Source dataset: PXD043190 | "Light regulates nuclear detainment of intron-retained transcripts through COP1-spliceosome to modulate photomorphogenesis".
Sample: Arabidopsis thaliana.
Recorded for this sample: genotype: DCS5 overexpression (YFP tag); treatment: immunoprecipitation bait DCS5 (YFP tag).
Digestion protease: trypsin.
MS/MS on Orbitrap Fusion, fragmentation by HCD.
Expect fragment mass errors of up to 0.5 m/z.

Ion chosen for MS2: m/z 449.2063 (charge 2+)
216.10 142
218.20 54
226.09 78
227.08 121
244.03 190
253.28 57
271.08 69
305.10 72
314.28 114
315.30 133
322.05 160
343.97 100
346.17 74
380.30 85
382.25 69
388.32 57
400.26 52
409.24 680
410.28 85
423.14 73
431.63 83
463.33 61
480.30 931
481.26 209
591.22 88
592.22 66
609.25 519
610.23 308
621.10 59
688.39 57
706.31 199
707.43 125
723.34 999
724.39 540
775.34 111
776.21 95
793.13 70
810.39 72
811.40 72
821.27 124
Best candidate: SSNEASFR
Assignment confidence: 0.99
Other possibilities: none
Mods: none; Chemical formula: C36H56N12O15; Monoisotopic mass: 896.3988 Da; Precursor error: -0.8 ppm; Matched intensity: 64%; Backbone bonds with an ion: 6 of 7; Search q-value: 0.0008; Precursor neutral mass: 896.398 Da; Order not shown by the fragments: F7-R8
Identified fragments: 271.08 (b3-H2O), 322.05 (y2), 400.26 (b4-H2O), 409.24 (y3), 410.28 (y3 13C), 463.33 (y4-NH3), 480.30 (y4), 481.26 (y4 13C), 591.22 (y5-H2O), 609.25 (y5), 706.31 (b7-NH3 or y6-NH3), 723.34 (y6), 724.39 (y6 13C), 810.39 (y7)